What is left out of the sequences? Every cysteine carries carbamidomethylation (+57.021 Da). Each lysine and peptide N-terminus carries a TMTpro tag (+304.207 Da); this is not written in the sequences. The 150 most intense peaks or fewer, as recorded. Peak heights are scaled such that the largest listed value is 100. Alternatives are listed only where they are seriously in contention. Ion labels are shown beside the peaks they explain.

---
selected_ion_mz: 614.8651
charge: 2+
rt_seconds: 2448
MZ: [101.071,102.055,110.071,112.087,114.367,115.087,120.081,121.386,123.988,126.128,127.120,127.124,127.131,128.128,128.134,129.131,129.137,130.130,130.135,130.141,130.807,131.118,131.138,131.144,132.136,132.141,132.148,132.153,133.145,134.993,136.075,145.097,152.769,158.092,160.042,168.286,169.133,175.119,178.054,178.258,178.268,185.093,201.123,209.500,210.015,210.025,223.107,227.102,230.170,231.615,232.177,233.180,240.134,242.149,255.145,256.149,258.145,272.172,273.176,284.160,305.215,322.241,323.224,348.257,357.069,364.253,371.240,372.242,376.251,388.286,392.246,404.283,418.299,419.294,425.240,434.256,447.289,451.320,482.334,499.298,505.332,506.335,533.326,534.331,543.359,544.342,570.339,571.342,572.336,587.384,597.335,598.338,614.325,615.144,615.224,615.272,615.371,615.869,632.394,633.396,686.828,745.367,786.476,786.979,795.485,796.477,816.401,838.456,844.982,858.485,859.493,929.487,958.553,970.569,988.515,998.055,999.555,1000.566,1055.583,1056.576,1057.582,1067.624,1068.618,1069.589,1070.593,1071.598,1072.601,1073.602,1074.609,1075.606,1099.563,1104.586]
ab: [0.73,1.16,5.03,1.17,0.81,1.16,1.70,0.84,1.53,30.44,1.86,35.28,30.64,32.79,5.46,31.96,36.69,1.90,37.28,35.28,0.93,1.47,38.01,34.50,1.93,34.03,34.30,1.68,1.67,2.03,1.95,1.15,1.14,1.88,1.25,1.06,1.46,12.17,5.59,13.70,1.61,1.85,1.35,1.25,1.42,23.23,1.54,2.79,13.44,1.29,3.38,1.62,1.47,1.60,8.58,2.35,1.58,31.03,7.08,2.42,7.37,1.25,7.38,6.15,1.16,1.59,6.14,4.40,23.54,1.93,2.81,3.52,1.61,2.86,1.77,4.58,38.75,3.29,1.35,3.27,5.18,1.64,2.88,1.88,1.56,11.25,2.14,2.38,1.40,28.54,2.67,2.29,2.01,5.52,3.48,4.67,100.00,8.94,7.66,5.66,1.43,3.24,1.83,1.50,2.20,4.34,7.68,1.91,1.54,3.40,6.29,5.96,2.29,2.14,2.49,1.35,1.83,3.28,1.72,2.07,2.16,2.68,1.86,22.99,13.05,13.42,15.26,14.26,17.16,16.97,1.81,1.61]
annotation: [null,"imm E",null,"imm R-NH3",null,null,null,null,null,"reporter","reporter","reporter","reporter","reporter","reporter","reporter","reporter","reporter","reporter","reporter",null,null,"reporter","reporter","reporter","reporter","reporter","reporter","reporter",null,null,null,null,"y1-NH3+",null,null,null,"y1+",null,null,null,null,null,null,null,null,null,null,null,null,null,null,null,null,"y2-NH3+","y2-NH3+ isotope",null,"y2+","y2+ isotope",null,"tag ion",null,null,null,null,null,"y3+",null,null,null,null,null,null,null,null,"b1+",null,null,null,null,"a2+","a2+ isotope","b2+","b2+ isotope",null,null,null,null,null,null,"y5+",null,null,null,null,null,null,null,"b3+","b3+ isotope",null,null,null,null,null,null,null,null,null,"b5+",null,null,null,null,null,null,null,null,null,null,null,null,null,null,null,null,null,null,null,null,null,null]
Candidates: {"EVVPEVPR": "confident"}
Modifications: only the fixed ones
Formula: C49[13C]7H94N12[15N]2O16
Order not shown by the fragments: P4-E5

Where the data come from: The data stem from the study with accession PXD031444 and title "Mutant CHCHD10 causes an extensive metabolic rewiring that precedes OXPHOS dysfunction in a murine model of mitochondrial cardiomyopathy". Organism of origin: Mus musculus. Conditions of this sample: material: heart. Cleavage enzyme: trypsin. Instrument: Orbitrap Fusion Lumos, HCD.